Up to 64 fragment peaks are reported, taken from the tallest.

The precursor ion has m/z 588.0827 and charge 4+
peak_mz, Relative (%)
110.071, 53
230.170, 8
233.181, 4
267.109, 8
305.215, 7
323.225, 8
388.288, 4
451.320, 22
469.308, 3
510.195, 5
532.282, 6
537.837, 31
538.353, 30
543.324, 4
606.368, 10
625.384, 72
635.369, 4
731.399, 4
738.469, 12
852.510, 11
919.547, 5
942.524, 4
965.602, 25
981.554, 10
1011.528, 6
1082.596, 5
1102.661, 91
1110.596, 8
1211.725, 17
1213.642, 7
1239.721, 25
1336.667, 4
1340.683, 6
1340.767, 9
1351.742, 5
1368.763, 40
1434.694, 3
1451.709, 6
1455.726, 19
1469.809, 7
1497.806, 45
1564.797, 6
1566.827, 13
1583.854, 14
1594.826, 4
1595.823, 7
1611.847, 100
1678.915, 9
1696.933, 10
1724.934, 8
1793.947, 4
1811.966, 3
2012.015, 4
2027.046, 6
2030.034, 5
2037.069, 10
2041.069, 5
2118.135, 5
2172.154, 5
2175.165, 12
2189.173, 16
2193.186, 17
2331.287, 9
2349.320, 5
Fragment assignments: [(451.32, "y1"), (538.35, "y2"), (625.38, "y3"), (738.47, "y4"), (852.51, "y5"), (981.55, "y6"), (1110.60, "y7"), (965.60, "b3"), (1102.66, "b4"), (1239.72, "b5"), (1368.76, "b6"), (1497.81, "b7"), (1611.85, "b8"), (1724.93, "b9"), (1811.97, "b10"), (543.32, "b4-17^2"), (1351.74, "b6-17"), (1594.83, "b8-17"), (1793.95, "b10-18"), (1211.73, "a5"), (1340.77, "a6"), (1469.81, "a7"), (1583.85, "a8"), (1696.93, "a9"), (2349.32, "prec"), (267.11, "int(HE)"), (510.20, "int(HEEN)"), (110.07, "imm H"), (305.22, "whole tag"), (1595.82, "b8-17 iso1")]
Leading candidate: (tmtpro)-K(tmtpro)NNHHEENISSK(tmtpro)
Estimated probability: 99%
Alternatives: none in contention
PTMs: a TMTpro tag on the N-terminus, a TMTpro tag on K1 and a TMTpro tag on K12
Calculated mass: 2348.3018 Da
Precursor error: -0.1 ppm
Intensity explained: 71%
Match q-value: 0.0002
Neutral mass: 2348.302 Da

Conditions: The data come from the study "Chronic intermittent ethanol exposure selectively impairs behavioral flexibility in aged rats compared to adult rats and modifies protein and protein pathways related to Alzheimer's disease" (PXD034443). Sample source (organism): Rattus norvegicus. Recorded for this sample: material: hippocampus; time: young adult (8 weeks old at start); tmt mix: ethanol gavage and water gavage rats; fraction: 12. The proteins were cleaved with trypsin. Data acquired on Q Exactive HF.